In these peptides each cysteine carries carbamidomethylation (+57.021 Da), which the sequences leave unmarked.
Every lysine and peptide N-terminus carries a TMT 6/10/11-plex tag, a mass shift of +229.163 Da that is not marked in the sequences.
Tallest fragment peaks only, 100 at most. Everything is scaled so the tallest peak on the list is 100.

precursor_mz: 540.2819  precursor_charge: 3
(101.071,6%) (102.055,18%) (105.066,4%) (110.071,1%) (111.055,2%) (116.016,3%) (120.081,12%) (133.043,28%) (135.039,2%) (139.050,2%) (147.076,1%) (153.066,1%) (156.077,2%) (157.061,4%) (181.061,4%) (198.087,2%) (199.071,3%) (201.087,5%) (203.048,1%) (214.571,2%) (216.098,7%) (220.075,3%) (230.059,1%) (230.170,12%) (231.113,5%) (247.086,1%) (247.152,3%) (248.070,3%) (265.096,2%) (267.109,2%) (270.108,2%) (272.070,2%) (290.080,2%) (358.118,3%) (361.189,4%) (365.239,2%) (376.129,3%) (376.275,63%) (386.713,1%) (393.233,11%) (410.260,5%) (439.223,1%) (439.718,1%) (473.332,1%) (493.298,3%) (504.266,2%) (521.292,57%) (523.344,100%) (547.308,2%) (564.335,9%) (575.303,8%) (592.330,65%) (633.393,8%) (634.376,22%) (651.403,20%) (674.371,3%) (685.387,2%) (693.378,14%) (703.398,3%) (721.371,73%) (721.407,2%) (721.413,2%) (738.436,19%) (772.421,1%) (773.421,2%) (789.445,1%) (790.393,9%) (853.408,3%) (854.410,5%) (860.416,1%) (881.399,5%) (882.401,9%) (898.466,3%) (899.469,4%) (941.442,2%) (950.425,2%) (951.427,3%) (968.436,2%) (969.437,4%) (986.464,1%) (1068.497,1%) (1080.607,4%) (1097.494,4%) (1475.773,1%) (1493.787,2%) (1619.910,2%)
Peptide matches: {"YQAECSQFK": "secure, 99%"}
Share of listed intensity explained: 82%
Bond coverage: 8 of 8
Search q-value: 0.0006
From protein: Desmoplakin (DSP, P15924)
Residues: 1065-1073
Protein's organism: Homo sapiens
Measured neutral mass: 1617.824 Da
Order not fixed by the main ion series: none
Assigned peaks: 523.34 = y2, 721.37 = b4, 592.33 = b3, 376.28 = y1, 521.29 = b2, 133.04 = immonium C(cam), 634.38 = y3-NH3, 651.40 = y3, 738.44 = y4, 102.06 = immonium E, 693.38 = a4, 120.08 = immonium F, 230.17 = cleaved tag, 393.23 = b1, 564.34 = a3, 633.39 = y3-H2O, 575.30 = b3-NH3, 216.10 = internal SQ, 101.07 = immonium Q, 881.40 = b5, 201.09 = internal AE, 248.07 = internal CS, 220.08 = internal CS-CO, 358.12 = internal CSQ-H2O, 493.30 = a2, 898.47 = y5, 376.13 = internal CSQ, 853.41 = a5, 290.08 = internal EC, 365.24 = a1, 721.41 = y4-NH3, 272.07 = internal EC-H2O, 950.43 = b6-H2O, 968.44 = b6, 198.09 = internal SQ-H2O, 504.27 = b2-NH3, 230.06 = internal CS-H2O

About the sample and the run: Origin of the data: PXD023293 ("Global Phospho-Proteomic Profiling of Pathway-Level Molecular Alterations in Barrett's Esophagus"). Taxonomy: Homo sapiens. Conditions of this sample: material: esophageal biopsy; multiplexed: Barrett's esophagus, paired adjacent normal and non-Barrett's control biopsies. enzyme=trypsin. Instrument of acquisition: Q Exactive HF-X. These are deconvoluted peaks, so an ion of higher charge, the precursor included, can appear at its 1+ m/z.